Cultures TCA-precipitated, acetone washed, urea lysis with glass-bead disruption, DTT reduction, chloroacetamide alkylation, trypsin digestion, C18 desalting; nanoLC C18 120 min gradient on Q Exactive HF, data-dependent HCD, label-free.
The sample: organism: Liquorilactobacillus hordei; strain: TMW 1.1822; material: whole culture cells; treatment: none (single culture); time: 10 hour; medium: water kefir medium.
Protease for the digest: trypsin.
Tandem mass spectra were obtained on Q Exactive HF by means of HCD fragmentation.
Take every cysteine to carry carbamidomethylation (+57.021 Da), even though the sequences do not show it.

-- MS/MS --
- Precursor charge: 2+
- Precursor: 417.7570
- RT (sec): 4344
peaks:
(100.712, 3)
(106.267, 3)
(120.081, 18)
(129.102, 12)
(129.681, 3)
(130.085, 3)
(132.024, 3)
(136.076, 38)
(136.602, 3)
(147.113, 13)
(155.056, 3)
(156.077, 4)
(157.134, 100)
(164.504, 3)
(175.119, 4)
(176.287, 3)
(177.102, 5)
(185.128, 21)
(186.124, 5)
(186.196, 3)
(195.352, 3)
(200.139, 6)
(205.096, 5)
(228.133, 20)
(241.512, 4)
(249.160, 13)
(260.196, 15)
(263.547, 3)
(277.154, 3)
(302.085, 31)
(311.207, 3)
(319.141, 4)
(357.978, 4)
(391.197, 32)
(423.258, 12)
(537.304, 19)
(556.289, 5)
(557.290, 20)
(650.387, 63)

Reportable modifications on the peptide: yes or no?
The answer is no.

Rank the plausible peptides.
AILNYLK (0.99)

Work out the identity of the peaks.
y1-18 = 129.10, y1-17 = 130.09, Y immonium = 136.08, y1 = 147.11, a2 = 157.13, b2 = 185.13, internal-LN-28 = 200.14, internal-LN = 228.13, internal-YL-28 = 249.16, y2 = 260.20, internal-YL = 277.15, internal-LNY = 391.20, y3 = 423.26, y4 = 537.30, y5 = 650.39

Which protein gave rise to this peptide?
Glycosyl transferase family 2 (BSQ49_06790, A0A3Q8C9Q7, Liquorilactobacillus hordei), residues 280 to 286.

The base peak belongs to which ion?
Identity of m/z 157.134: a2 - the first 2 residues (AI), charge 1+, minus CO.